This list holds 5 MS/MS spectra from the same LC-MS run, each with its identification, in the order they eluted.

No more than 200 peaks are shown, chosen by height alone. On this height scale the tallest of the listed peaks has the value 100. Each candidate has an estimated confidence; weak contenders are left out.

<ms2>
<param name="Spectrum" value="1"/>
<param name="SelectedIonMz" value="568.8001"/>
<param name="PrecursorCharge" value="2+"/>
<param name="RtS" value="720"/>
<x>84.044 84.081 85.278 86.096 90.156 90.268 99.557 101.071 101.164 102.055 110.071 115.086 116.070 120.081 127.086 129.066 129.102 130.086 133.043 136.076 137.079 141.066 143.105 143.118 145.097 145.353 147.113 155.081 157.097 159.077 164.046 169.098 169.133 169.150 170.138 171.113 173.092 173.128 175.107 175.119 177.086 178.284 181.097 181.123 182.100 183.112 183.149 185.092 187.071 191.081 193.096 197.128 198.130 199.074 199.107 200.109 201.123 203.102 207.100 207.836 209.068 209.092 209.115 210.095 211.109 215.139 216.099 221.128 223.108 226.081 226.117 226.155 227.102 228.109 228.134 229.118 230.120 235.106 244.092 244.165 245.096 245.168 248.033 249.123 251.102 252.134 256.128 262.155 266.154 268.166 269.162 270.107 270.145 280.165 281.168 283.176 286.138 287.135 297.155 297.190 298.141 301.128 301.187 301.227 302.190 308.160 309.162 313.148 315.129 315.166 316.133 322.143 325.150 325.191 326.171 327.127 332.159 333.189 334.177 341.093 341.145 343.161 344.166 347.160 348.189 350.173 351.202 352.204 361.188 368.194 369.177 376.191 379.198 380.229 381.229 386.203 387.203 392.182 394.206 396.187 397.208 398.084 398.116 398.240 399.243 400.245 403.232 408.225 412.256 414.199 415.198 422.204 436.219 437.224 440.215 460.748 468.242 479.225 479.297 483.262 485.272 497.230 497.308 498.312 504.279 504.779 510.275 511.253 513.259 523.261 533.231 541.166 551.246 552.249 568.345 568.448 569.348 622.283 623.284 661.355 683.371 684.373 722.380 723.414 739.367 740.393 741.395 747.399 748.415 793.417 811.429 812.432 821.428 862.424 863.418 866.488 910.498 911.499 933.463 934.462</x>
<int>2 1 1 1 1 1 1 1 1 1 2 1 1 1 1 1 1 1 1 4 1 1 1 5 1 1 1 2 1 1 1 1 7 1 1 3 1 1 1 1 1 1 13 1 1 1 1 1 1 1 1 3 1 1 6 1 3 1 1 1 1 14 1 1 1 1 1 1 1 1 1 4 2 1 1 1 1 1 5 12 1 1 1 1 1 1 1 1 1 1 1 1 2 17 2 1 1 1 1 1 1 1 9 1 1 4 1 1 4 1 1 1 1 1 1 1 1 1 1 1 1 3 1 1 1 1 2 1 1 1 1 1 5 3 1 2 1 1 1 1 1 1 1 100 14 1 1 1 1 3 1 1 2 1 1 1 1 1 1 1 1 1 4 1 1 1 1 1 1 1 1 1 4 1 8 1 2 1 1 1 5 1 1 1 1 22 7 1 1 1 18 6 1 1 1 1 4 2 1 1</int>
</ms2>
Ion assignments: 147.11 [y1]; 244.17 [y2]; 301.19 [y3]; 398.24 [y4]; 497.31 [y5]; 683.37 [y7]; 740.39 [y8]; 811.43 [y9]; 910.50 [y10]; 504.28 [y11²⁺]; 227.10 [b2]; 326.17 [b3]; 397.21 [b4]; 739.37 [b8]; 129.10 [y1-H2O]; 130.09 [y1-NH3]; 226.16 [y2-H2O]; 283.18 [y3-H2O]; 380.23 [y4-H2O]; 722.38 [y8-H2O]; 793.42 [y9-H2O]; 209.09 [b2-H2O]; 308.16 [b3-H2O]; 379.20 [b4-H2O]; 436.22 [b5-H2O]; 551.25 [b6-H2O]; 622.28 [b7-H2O]; 102.06 [a1]; 199.11 [a2]; 101.07 [int(AG-CO)]; 127.09 [int(PG-CO)]; 129.07 [int(AG)]; 143.12 [int(VA-CO)]; 155.08 [int(PG)]; 159.08 [int(DA-CO)]; 169.13 [int(PV-CO)]; 171.11 [int(VA)]; 187.07 [int(DA)]; 197.13 [int(PV)]; 228.13 [int(VAG)]; 244.09 [int(AGD)]; 252.13 [int(PGP)]; 268.17 [int(PVA)]; 286.14 [int(DAV)]; 315.13 [int(AGDA)]; 343.16 [int(VAGD)]; 351.20 [int(VPGP)]; 440.22 [int(PVAGD)]; 511.25 [int(PVAGDA)]; 84.04 [imm(E-H2O)]; 84.08 [imm(K-NH3)]; 170.14 [int(PV-CO) 13C]; 198.13 [int(PV) 13C]; 200.11 [a2 13C]; 210.10 [b2-H2O 13C]; 245.10 [int(AGD) 13C]; 245.17 [y2 13C]; 302.19 [y3 13C]; 309.16 [b3-H2O 13C]; 316.13 [int(AGDA) 13C]; 344.17 [int(VAGD) 13C]; 352.20 [int(VPGP) 13C]; 381.23 [y4-H2O 13C]; 399.24 [y4 13C]; 400.25 [y4 13C2]; 437.22 [b5-H2O 13C]; 498.31 [y5 13C]; 504.78 [y11²⁺ 13C]; 552.25 [b6-H2O 13C]; 623.28 [b7-H2O 13C]; 684.37 [y7 13C]; 741.40 [y8 13C]; 812.43 [y9 13C]; 911.50 [y10 13C]
First choice: EPVAGDAVPGPK [secure]
Cleavages seen: 10 of 11 | Residues whose order the peaks leave open: D6-A7

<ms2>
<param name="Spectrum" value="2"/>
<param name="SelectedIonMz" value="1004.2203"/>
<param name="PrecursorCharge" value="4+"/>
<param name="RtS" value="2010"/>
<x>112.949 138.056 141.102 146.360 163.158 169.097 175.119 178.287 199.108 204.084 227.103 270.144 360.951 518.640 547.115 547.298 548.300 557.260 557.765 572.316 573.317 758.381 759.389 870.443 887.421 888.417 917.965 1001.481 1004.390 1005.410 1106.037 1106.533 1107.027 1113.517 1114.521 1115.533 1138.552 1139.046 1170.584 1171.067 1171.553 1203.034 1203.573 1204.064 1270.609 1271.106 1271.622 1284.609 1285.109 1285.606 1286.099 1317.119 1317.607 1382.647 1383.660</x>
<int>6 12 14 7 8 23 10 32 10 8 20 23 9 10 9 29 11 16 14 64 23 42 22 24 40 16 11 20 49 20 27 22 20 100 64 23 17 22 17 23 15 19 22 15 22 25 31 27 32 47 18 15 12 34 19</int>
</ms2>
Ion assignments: 175.12 [y1]; 572.32 [y5]; 758.38 [y7]; 887.42 [y8]; 1113.52 [y10]; 557.26 [y10²⁺]; 1382.65 [y13]; 547.30 [b4]; 870.44 [b7]; 1001.48 [b8]; 141.10 [int(PA-CO)]; 169.10 [int(PA)]; 199.11 [int(TP)]; 227.10 [int(PE)]; 270.14 [int(PAT)]; 548.30 [b4 13C]; 557.77 [y10²⁺ 13C]; 573.32 [y5 13C]; 759.39 [y7 13C]; 888.42 [y8 13C]; 1114.52 [y10 13C]; 1115.53 [y10 13C2]; 1383.66 [y13 13C]
First choice: RYVQPPEMIGPM(+15.99)RPEQFSDEVEPATPEEGEPATQR [probable]
Cleavages seen: 9 of 34 | Residues whose order the peaks leave open: R1-Q4, P5-E7, I9-E22, P23-T25, P26-E27, G29-E30, P31-Q34

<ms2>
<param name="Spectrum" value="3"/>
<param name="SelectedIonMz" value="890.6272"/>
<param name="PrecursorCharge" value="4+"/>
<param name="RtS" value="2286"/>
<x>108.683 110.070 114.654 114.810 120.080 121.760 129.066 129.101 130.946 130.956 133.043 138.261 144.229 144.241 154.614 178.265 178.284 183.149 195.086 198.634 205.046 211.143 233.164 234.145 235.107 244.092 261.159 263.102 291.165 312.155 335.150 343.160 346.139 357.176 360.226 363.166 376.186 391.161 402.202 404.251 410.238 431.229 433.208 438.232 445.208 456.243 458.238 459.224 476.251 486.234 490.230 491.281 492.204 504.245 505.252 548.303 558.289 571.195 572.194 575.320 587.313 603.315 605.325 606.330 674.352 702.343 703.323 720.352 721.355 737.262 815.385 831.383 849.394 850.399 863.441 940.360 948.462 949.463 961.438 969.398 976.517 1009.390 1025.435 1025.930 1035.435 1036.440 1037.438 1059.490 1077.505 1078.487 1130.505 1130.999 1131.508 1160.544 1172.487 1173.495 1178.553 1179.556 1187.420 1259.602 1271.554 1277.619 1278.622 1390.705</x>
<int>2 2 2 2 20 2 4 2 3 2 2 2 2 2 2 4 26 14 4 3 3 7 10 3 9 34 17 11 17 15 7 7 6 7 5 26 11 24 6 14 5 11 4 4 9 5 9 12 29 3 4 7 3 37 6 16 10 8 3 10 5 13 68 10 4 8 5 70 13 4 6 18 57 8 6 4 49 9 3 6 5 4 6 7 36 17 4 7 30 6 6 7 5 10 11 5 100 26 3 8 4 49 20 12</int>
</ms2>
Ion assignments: 335.15 [y2]; 1035.44 [y9]; 1172.49 [y10]; 1271.55 [y11]; 1025.44 [y17²⁺]; 1130.51 [y19²⁺]; 195.09 [b2]; 571.20 [b5]; 940.36 [b9]; 1187.42 [b11]; 737.26 [b7-H2O]; 1009.39 [b10-H2O]; 110.07 [imm(H)]; 120.08 [imm(F)]; 133.04 [imm(C(cam))]; 572.19 [b5 13C]; 1025.93 [y17²⁺ 13C]; 1036.44 [y9 13C]; 1037.44 [y9 13C2]; 1131.00 [y19²⁺ 13C]; 1131.51 [y19²⁺ 13C2]; 1173.50 [y10 13C]
First choice: GHSEC(+57.02)PSGQSC(+57.02)IPILDDQC(+57.02)FVHPC(+57.02)TGVGEC(+57.02)R [probable]
Cleavages seen: 10 of 30 | Residues whose order the peaks leave open: G1-H2, S3-C5, P6-Q9, S10-C11, P13-I14, L15-F20, P23-E29, C30-R31

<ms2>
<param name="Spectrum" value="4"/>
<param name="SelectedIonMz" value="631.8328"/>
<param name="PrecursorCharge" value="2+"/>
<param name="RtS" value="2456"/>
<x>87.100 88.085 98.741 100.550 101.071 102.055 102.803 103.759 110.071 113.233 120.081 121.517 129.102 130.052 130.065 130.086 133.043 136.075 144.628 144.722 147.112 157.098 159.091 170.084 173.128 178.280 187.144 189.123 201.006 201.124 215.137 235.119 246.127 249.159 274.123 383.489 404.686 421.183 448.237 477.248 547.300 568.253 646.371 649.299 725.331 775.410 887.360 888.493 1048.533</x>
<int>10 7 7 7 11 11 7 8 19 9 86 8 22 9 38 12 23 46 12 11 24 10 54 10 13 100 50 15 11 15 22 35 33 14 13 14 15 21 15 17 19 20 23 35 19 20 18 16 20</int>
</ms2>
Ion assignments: 448.24 [y3]; 547.30 [y4]; 646.37 [y5]; 775.41 [y6]; 888.49 [y7]; 1048.53 [y8]; 215.14 [b2]; 187.14 [a2]; 102.06 [imm(E)]; 133.04 [imm(C(cam))]
First choice: TLC(+57.02)LEVVLC(+57.02)R [secure]
Cleavages seen: 6 of 9 | Residues whose order the peaks leave open: T1-L2, L8-R10

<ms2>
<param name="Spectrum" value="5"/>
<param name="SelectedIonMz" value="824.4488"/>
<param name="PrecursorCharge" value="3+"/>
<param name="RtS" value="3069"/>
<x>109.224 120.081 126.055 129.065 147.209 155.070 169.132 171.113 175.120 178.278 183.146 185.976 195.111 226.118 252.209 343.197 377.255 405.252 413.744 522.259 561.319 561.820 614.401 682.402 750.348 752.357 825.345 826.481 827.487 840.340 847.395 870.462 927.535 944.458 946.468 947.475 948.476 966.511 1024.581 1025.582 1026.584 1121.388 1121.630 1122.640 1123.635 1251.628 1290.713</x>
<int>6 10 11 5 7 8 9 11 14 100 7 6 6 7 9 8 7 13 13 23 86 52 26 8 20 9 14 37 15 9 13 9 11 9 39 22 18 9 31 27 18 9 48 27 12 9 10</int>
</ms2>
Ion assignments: 175.12 [y1]; 614.40 [y5]; 826.48 [y7]; 413.74 [y7²⁺]; 927.54 [y8]; 1024.58 [y9]; 1121.63 [y10]; 561.32 [y10²⁺]; 946.47 [b9]; 169.13 [a2]; 405.25 [int(PPPL)]; 522.26 [int(PPPET)]; 561.82 [y10²⁺ 13C]; 827.49 [y7 13C]; 947.48 [b9 13C]; 948.48 [b9 13C2]; 1025.58 [y9 13C]; 1026.58 [y9 13C2]; 1122.64 [y10 13C]; 1123.64 [y10 13C2]
First choice: VPPPPETPMPPPLPPTPDQVIVR [probable]
Cleavages seen: 7 of 22 | Residues whose order the peaks leave open: V1-M9, P10-L13, P17-D18, Q19-V22

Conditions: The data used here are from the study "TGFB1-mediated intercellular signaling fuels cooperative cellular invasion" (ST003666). Sample species: Homo sapiens. Conditioned media from leader and follower cultures; label-free LC-MS/MS proteomics on Orbitrap Fusion Lumos, searched against human UniProtKB/Swiss-Prot. Conditions of this sample: material: conditioned medium; strain: leader subpopulation. Digestion: trypsin. How were the spectra acquired? On Thermo Orbitrap Fusion Lumos Tribrid, using HCD.